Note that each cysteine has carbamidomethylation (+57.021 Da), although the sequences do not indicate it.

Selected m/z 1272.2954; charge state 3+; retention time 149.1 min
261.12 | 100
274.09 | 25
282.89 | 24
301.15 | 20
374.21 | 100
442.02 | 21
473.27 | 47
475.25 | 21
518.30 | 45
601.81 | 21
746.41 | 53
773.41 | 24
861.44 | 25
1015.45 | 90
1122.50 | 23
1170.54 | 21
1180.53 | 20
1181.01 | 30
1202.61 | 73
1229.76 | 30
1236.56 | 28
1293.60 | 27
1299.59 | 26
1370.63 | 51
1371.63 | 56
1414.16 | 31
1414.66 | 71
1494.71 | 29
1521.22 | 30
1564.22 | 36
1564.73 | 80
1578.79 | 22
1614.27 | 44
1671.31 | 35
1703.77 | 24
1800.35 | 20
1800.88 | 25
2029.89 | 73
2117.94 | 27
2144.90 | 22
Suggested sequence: TLPYLVSN[Deamidated]VIELLDVDPNDQEEDGANVDLDSQRK (0.60) or TLPYLVSNVIELLDVDPNDQEEDGANVDLDSQRK isolated at M+1 (0.05)
Assigned peaks for the first candidate: y4+ = 518.30; y6+ = 746.41; y7+ = 861.44; y11+ = 1202.61; y11++ = 601.81; y15+ = 1703.77; y18+ = 2029.89; y18++ = 1015.45; y19+ = 2144.90; y20++ = 1122.50; y22++ = 1236.56; y25++ = 1414.16; y27++ = 1521.22; y28++ = 1564.73; y29++ = 1614.27; y32++ = 1800.88; b4+ = 475.25; int PY = 261.12; int LPY = 374.21; int PYLV = 473.27; y25++ iso1 = 1414.66

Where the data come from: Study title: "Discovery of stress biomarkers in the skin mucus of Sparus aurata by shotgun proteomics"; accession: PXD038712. The material is from Sparus aurata. Proteins were subjected to digestion with trypsin. Instrument: Q Exactive.